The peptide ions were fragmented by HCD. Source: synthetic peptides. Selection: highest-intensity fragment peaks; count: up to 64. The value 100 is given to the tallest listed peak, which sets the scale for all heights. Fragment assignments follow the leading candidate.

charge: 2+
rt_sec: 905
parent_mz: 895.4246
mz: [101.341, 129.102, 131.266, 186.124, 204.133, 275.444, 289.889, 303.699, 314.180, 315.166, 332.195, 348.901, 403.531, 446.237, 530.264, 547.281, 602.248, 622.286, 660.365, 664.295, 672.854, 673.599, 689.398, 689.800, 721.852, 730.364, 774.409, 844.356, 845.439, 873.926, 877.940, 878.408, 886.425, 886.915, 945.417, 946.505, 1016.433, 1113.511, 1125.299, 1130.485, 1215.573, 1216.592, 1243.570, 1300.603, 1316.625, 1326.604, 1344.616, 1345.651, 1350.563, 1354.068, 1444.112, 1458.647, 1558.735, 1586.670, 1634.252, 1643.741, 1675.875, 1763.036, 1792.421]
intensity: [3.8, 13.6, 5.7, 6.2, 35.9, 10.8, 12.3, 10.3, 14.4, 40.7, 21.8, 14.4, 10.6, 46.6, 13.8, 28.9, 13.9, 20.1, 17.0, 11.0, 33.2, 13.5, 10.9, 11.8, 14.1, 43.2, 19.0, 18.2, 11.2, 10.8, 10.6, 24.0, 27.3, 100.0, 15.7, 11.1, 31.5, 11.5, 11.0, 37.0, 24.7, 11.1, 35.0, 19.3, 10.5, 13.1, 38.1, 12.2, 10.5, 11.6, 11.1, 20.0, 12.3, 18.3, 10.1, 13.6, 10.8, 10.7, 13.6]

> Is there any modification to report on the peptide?
No.

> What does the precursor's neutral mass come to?
Subtract 1.00728 from the m/z and multiply the result by 2: 1788.835 Da.

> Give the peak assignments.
[(129.102, "y1-H2O"), (186.124, "y2-H2O"), (204.133, "y2"), (314.180, "y3-H2O"), (315.166, "y3-NH3"), (332.195, "y3"), (446.237, "y4"), (530.264, "y5-NH3"), (547.281, "y5"), (602.248, "b5"), (622.286, "b11++"), (660.365, "y6"), (664.295, "b12-NH3++"), (672.854, "y12++"), (721.852, "y13-NH3++"), (730.364, "y13++"), (774.409, "y7"), (844.356, "b7"), (845.439, "y8"), (886.425, "prec-H2O++"), (886.915, "prec-NH3++"), (945.417, "b8"), (946.505, "y9"), (1016.433, "b9"), (1130.485, "b10"), (1215.573, "a11"), (1243.570, "b11"), (1316.625, "a12"), (1326.604, "b12-H2O"), (1344.616, "b12"), (1458.647, "b13"), (1643.741, "b15")]

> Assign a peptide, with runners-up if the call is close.
TNDDRNQTANLTNQGK 0.99